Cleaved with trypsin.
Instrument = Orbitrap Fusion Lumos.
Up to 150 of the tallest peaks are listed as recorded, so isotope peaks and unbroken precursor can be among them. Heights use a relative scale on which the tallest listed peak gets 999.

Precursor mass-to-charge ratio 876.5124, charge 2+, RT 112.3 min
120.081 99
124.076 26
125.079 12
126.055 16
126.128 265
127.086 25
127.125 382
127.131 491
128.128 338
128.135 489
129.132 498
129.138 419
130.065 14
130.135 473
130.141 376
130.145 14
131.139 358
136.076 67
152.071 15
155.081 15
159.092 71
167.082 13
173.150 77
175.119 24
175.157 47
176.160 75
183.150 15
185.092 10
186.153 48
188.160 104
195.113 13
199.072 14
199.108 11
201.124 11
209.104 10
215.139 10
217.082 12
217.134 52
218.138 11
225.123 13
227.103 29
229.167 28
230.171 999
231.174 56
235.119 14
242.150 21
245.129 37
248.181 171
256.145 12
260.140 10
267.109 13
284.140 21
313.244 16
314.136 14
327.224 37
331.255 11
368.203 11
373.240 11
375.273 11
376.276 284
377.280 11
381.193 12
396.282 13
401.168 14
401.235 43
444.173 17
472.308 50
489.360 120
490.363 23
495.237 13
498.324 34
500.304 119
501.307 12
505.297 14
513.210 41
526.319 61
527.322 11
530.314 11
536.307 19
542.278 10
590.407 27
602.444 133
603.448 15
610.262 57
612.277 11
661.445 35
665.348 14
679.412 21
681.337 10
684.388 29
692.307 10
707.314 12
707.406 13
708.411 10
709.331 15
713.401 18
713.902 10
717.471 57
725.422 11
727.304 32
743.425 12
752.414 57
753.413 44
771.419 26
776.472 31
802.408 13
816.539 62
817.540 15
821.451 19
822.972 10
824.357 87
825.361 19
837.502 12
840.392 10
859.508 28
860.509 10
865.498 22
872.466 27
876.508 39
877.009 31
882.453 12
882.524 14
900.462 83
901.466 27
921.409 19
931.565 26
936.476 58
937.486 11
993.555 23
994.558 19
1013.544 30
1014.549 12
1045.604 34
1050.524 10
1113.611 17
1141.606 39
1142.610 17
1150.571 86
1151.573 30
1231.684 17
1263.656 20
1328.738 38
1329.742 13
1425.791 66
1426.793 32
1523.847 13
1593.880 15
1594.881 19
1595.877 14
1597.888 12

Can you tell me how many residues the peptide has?
The peptide is 11 residues long.

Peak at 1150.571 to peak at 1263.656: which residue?
Observed 113.085, residue mass 113.084, matched to leucine or isoleucine (L/I).

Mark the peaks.
376.276 y_1 +K(tmt); 489.360 y_2 +L; 602.444 y_3 +I; 717.471 y_4 +D; 816.539 y_5 +V; 931.565 y_6 +D; 1045.604 y_7 +N; 1231.684 y_8 +W; 1328.738 y_9 +P; 1425.791 y_10 +P; 713.401 y_10^2+; 327.224 b_1 +(tmt)-P; 707.406 b_4 +PPW; 821.451 b_5 +N; 936.476 b_6 +D; 1150.571 b_8 +VD; 1263.656 b_9 +I; 396.282 a_2; 679.412 a_4; 876.508 p^2+; 381.193 internal-PPW; 444.173 internal-NDVD; 495.237 internal-PPWN; 513.210 internal-PWND; 610.262 internal-PPWND; 612.277 internal-PWNDV; 709.331 internal-PPWNDV; 727.304 internal-PWNDVD; 159.092 immonium W; 230.171 whole tag; 126.128 tag reporter; 127.125 tag reporter; 127.131 tag reporter; 128.128 tag reporter; 128.135 tag reporter; 129.132 tag reporter; 129.138 tag reporter; 130.135 tag reporter; 130.141 tag reporter; 130.145 tag reporter; 131.139 tag reporter; 231.174 whole tag isotope; 377.280 y_1 isotope; 490.363 y_2 isotope; 603.448 y_3 isotope; 708.411 b_4 isotope; 713.902 y_10^2+ isotope; 817.540 y_5 isotope; 877.009 p^2+ isotope; 937.486 b_6 isotope; 1151.573 b_8 isotope; 1329.742 y_9 isotope; 1426.793 y_10 isotope

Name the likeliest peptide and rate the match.
1) (tmt)-PPPWNDVDILK(tmt) 99%

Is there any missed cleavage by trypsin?
Zero.

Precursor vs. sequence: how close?
From the calculated m/z, 876.5085, an error of +4.5 ppm follows.

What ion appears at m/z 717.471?
The ion y_4 gives the peak at m/z 717.471; it corresponds to the last 4 residues (DILK), charge 1+.